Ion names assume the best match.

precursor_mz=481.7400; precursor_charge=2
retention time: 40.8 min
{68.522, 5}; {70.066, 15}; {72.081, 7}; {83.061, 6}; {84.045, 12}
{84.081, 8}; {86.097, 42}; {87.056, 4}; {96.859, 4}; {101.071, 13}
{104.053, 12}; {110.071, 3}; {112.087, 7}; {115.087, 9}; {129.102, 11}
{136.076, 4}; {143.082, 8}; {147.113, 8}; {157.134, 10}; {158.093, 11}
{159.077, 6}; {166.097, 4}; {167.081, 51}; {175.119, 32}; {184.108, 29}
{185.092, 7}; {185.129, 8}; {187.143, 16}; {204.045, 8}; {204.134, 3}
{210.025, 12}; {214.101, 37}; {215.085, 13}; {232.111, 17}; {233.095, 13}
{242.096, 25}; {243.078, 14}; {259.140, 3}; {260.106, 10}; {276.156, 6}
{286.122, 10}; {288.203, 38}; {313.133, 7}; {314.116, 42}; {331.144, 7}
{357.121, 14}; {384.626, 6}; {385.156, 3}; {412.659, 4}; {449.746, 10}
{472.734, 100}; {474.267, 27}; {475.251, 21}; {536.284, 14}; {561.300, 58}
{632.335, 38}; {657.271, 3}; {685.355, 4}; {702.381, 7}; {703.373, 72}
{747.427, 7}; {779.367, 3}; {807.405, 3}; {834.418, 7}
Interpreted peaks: 175.119 -> y1 +R; 288.203 -> y2 +L; 474.267 -> y4 +GE; 561.300 -> y5 +S; 632.335 -> y6 +A; 703.373 -> y7 +A; 834.418 -> y8 +M; 260.106 -> b2 +QM; 331.144 -> b3 +A; 158.093 -> y1-NH3; 242.096 -> b2-H2O; 243.078 -> b2-NH3; 313.133 -> b3-H2O; 314.116 -> b3-NH3; 385.156 -> b4-NH3; 657.271 -> b7-H2O; 101.071 -> a1; 232.111 -> a2; 472.734 -> precursor-H2O^2+; 115.087 -> internal AA-CO; 143.082 -> internal AA; 159.077 -> internal AS; 84.045 -> immonium E-H2O; 86.097 -> immonium L/I; 104.053 -> immonium M; 112.087 -> immonium R-NH3
Candidates, best first:
1. QMAASGELR (confidence 0.99)
Mods: none
Elemental formula: C38H67N13O14S
Precursor mass error: +0.3 ppm
Matched intensity: 61%
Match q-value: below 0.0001
From protein: Amino acid abc transporter substrate-binding paat family protein (PA5472, Q9HT98)
Location: 238-246
Species: Pseudomonas aeruginosa
Precursor neutral mass: 961.465 Da
Residues the ladder does not order: G6-E7

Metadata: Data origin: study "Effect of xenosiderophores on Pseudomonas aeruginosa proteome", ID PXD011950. organism=Pseudomonas aeruginosa PAO1. Sample conditions: strain: PAO1; material: cell lysate; medium: iron-starvation medium. Peptides were generated by digestion with trypsin. Spectrometer: Q Exactive.